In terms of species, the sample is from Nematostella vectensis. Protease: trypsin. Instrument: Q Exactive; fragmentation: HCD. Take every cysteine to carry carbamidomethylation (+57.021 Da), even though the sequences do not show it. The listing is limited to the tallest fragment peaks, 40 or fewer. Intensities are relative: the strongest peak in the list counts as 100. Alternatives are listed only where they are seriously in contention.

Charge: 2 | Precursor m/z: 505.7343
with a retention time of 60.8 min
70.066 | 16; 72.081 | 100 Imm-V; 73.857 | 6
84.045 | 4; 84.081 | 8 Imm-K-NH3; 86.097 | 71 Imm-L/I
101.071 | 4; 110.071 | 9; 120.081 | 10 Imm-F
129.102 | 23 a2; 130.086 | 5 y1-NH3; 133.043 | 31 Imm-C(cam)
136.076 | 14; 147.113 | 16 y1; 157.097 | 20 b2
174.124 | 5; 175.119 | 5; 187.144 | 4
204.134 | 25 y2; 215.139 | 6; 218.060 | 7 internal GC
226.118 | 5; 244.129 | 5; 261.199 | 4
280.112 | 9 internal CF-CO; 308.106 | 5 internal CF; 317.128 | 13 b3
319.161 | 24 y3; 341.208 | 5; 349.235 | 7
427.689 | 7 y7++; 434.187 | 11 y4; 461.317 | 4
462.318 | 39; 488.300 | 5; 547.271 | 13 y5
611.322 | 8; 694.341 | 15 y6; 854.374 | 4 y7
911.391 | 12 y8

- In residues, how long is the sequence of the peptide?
  9 residues.

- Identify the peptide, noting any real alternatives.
  VGCFLDN[Deamidated]GK
P(correct): 99%

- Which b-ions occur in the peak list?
  b2 and b3.

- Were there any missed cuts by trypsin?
  None present.